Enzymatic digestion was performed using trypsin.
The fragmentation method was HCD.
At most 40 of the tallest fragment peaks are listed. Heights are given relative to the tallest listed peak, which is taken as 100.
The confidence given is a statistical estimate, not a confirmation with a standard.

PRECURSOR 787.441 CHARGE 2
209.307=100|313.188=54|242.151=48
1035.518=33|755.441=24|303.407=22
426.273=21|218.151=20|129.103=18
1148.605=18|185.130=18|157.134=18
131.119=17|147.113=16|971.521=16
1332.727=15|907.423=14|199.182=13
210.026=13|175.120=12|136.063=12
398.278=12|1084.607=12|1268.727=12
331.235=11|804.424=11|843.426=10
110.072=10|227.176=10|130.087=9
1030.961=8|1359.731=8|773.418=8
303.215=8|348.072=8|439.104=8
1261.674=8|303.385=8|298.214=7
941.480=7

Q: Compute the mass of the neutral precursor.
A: First m/z − 1.00728, then × 2: 1572.867 Da.

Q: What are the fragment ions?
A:
147.113,y1 +K
218.151,y2 +A
331.235,y3 +L
907.423,y8
1035.518,y9 +K
1148.605,y10 +I
1332.727,y12 +AL
242.151,b2 +LQ
313.188,b3 +A
426.273,b4 +L
129.103,y1-H2O
130.087,y1-NH3
843.426,y8-CH4SO
971.521,y9-CH4SO
1084.607,y10-CH4SO
1268.727,y12-CH4SO
398.278,a4
755.441,precursor-CH4SO++
298.214,internal ALI

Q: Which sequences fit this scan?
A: LQALIKENM[+15.9949]GELAK
Match probability: 0.99

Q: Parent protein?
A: Probable methylmalonate-semialdehyde/malonate-semialdehyde dehydrogenase [acylating], mitochondrial (CG17896, Q7KW39), residues 94 to 107; it is shared, with other genes numbering 1.

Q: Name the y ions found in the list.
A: y1, y2, y3, y8, y9, y10 and y12.